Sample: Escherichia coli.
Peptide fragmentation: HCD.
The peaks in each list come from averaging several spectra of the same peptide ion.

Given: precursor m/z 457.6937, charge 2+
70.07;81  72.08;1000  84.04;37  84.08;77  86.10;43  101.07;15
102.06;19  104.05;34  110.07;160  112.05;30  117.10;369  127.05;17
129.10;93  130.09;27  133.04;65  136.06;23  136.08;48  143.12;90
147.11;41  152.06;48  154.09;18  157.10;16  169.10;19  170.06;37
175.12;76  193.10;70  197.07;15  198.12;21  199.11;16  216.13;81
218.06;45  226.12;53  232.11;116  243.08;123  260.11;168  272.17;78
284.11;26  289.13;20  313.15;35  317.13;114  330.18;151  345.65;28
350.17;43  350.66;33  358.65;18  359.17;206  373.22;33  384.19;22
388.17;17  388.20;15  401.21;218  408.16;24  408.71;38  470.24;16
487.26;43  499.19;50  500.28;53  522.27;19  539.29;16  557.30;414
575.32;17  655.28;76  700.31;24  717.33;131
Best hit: VC[+57.0215]GVANS[+79.9663]K
Conf.: 0.99
Elemental formula: C33H60N11O15PS; Calculated monoisotopic mass: 913.3729 Da; Matched intensity: 63%; Backbone bonds with an ion: 5 of 7; Protein's organism: Escherichia coli; Order not fixed by the main ion series: A5-S7
What each peak is:
70.07;81 [unknown]  72.08;1000 [imm(V)]  84.04;37 [unknown]  84.08;77 [imm(K-NH3)]  86.10;43 [unknown]  101.07;15 [unknown]
102.06;19 [unknown]  104.05;34 [unknown]  110.07;160 [unknown]  112.05;30 [unknown]  117.10;369 [unknown]  127.05;17 [unknown]
129.10;93 [y1-H2O]  130.09;27 [y1-NH3]  133.04;65 [imm(C(cam))]  136.06;23 [unknown]  136.08;48 [unknown]  143.12;90 [unknown]
147.11;41 [y1]  152.06;48 [unknown]  154.09;18 [unknown]  157.10;16 [internal GV]  169.10;19 [unknown]  170.06;37 [unknown]
175.12;76 [unknown]  193.10;70 [unknown]  197.07;15 [unknown]  198.12;21 [unknown]  199.11;16 [unknown]  216.13;81 [y2-H3PO4]
218.06;45 [internal C[+57.0215]G]  226.12;53 [unknown]  232.11;116 [a2]  243.08;123 [unknown]  260.11;168 [b2]  272.17;78 [unknown]
284.11;26 [unknown]  289.13;20 [a3]  313.15;35 [unknown]  317.13;114 [b3]  330.18;151 [y3-H3PO4]  345.65;28 [unknown]
350.17;43 [unknown]  350.66;33 [unknown]  358.65;18 [unknown]  359.17;206 [y7-H3PO4 2+]  373.22;33 [unknown]  384.19;22 [unknown]
388.17;17 [internal C[+57.0215]GVA]  388.20;15 [unknown]  401.21;218 [y4-H3PO4]  408.16;24 [y7 2+]  408.71;38 [p-H3PO4 2+]  470.24;16 [unknown]
487.26;43 [unknown]  499.19;50 [y4]  500.28;53 [y5-H3PO4]  522.27;19 [unknown]  539.29;16 [unknown]  557.30;414 [y6-H3PO4]
575.32;17 [unknown]  655.28;76 [y6]  700.31;24 [unknown]  717.33;131 [y7-H3PO4]